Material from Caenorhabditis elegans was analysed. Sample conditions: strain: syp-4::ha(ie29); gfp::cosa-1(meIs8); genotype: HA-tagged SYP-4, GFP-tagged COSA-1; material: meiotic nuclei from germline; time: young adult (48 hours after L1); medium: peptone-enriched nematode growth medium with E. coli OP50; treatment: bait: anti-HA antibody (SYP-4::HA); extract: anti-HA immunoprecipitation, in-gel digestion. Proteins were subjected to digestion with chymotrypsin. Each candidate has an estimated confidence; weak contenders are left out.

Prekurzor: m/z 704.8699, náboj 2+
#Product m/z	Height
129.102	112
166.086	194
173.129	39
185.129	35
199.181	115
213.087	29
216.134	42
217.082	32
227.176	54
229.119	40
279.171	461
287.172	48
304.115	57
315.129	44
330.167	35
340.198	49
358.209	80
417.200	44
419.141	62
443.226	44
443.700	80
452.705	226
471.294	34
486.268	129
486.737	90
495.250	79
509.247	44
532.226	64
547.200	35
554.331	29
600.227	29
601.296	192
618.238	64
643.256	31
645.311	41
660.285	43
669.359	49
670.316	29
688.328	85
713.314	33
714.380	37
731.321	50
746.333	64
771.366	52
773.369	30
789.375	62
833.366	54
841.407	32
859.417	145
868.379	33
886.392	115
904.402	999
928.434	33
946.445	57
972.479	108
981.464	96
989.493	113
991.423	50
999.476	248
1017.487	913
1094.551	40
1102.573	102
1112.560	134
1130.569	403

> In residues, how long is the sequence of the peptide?
The peptide has 13 residues.

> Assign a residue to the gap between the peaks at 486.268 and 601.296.
The difference is 115.028, which corresponds to aspartate (D), residue mass 115.027.

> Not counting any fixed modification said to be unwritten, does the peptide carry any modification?
None.

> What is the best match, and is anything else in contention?
- ASKAQDSTDLIIF, probability 99%

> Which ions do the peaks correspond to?
y1 at 166.086, int(LI-CO) at 199.181, int(SK) at 216.134, int(TD) at 217.082, int(LI) at 227.176, int(DL) at 229.119, y2 at 279.171, b3 at 287.172, int(DST) at 304.115, int(AQD) at 315.129, int(TDL) at 330.167, b4-H2O at 340.198, b4 at 358.209, int(STDL) at 417.200, int(DSTD) at 419.141, int(KAQD) at 443.226, b9-H2O^2 at 443.700, b9^2 at 452.705, b5 at 486.268, b10^2 at 509.247, b6 at 601.296, y12^2 at 669.359, b7-H2O at 670.316, b7 at 688.328, b8-H2O at 771.366, b8 at 789.375, b9-H2O at 886.392, b9 at 904.402, a10 at 989.493, b10-H2O at 999.476, b10 at 1017.487, a11 at 1102.573, b11-H2O at 1112.560, b11 at 1130.569

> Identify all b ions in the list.
b3, b4, b5, b6, b7, b8, b9, b10 and b11.

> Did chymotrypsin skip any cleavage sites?
Yes, 1: after L10.

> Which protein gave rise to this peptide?
Brix domain-containing protein ZK795.3 (ZK795.3, O62518), residues 122 to 134.